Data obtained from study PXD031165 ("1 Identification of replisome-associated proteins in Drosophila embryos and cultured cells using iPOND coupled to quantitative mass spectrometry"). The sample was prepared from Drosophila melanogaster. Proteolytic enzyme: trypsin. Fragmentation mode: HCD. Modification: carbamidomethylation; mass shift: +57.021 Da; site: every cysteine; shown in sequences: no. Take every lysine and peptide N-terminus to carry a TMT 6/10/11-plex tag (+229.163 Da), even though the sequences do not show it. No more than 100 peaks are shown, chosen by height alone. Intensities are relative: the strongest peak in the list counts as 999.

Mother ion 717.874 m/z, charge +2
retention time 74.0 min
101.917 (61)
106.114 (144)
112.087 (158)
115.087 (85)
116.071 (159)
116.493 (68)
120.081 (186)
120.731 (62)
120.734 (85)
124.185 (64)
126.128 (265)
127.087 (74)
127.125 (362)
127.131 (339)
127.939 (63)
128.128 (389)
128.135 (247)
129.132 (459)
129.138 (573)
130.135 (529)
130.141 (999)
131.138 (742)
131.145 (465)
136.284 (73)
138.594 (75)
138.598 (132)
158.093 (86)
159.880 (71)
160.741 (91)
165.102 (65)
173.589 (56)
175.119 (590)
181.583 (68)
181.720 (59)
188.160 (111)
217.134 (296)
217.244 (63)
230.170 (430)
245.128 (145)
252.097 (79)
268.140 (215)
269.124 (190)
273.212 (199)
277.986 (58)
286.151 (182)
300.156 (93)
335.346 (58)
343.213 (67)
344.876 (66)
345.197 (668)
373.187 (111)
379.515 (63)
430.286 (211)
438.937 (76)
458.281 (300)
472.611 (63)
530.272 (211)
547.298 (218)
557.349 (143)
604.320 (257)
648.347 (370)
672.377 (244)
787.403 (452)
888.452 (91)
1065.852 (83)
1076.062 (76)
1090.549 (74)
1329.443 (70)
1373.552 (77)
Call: DLVDDTPFQR (0.99)
Formula: C60[13C]4H100N15[15N]O21
Monoisotopic mass: 1433.7353 Da
Backbone bonds with an ion: 7 of 9
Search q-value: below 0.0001
Measured neutral mass: 1433.733 Da
Peaks accounted for: reporter ion at 130.141, reporter ion at 131.138, b1 at 345.197, y1 at 175.119, reporter ion at 129.138, reporter ion at 130.135, reporter ion at 131.145, reporter ion at 129.132, b5 at 787.403, tag ion at 230.170, reporter ion at 128.128, y5 at 648.347, reporter ion at 127.125, reporter ion at 127.131, b2 at 458.281, int(PF-CO) at 217.134, reporter ion at 126.128, reporter ion at 128.135, b4 at 672.377, y4 at 547.298, y4-NH3 at 530.272, a2 at 430.286, immonium F at 120.081, y2-NH3 at 286.151, immonium R-NH3 at 112.087, int(PF) at 245.128, b3 at 557.349, y6-H2O++ at 373.187, b6 at 888.452, y1-NH3 at 158.093, y9 at 1090.549